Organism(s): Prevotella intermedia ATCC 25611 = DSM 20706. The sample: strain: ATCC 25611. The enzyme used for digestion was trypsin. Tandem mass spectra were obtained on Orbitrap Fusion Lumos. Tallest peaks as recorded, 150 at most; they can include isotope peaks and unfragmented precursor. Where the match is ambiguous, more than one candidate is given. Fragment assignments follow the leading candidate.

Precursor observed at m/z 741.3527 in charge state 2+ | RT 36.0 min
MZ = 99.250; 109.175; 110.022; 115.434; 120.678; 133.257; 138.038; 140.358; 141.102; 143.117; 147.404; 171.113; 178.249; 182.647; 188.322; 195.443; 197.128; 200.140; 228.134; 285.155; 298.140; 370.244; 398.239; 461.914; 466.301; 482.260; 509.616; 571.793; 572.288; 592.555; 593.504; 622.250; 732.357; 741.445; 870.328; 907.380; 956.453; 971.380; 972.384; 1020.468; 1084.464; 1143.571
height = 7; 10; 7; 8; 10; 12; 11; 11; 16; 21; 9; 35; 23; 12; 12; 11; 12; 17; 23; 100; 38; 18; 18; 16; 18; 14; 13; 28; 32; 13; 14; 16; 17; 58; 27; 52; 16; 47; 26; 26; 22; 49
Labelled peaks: 285.16 b_3 | 907.38 y_8-CH4SO | 971.38 y_8 | 171.11 b_2 | 870.33 y_7 | 972.38 y_8 isotope | 1020.47 y_9-CH4SO | 1084.46 y_9 | 143.12 a_2 | 398.24 b_4 | 370.24 a_4
Top candidate: GINLLTNAM[Oxidation]DEM[Oxidation]K (prob. 0.90)
Formula: C60H104N16O23S2; Calculated monoisotopic mass: 1480.6902 Da; Mass error: +0.5 ppm; Order not shown by the fragments: G1-I2, N7-K13